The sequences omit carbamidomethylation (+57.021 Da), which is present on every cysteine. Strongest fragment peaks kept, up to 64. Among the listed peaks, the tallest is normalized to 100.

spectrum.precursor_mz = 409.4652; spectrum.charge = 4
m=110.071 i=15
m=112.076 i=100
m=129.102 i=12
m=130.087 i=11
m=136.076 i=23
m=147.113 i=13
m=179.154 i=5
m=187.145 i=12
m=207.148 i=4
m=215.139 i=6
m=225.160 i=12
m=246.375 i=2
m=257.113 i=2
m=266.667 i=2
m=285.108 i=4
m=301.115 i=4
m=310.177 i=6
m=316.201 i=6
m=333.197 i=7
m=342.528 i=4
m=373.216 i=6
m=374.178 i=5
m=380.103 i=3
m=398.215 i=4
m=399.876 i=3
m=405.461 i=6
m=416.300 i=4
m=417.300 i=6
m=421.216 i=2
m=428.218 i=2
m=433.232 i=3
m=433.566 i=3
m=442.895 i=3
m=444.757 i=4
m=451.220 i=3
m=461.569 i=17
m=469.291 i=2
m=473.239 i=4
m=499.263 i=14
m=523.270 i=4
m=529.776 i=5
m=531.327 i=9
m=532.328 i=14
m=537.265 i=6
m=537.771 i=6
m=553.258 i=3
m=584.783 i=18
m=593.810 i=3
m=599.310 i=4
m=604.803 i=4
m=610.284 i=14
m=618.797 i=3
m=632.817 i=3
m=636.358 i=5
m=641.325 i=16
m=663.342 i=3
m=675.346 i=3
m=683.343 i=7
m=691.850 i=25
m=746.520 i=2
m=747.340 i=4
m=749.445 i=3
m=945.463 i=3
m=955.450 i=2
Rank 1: [Acetyl]-PITIGRHAHGDQYK - near certain
PTMs: acetylation on the N-terminus; Calculated monoisotopic mass: 1633.8325 Da; Share of listed intensity explained: 70%; Taxon: Homo sapiens; Neutral mass: 1633.832 Da; Stretches of unproven order: G5-R6, H7-A8
Marked peaks: [(112.076, "a_1"), (691.850, "y_12^2"), (136.076, "imm. Y"), (584.783, "y_10^2"), (461.569, "y_12^3"), (641.325, "y_11^2"), (110.071, "imm. H"), (610.284, "y_5"), (499.263, "y_13^3"), (147.113, "y_1"), (129.102, "y_1-H2O"), (187.145, "internal IT-CO"), (225.160, "a_2"), (130.087, "y_1-NH3"), (683.343, "y_12-NH3^2"), (310.177, "y_2"), (215.139, "internal IT"), (374.178, "y_6^2"), (301.115, "internal GDQ"), (444.757, "b_8^2"), (599.310, "b_11^2"), (342.528, "b_9^3"), (747.340, "y_6"), (553.258, "y_4"), (663.342, "b_12^2"), (399.876, "b_11^3"), (632.817, "y_11-NH3^2"), (955.450, "y_8")]

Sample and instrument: Sample origin: Homo sapiens. The proteins were cleaved with trypsin. Fragmented using HCD.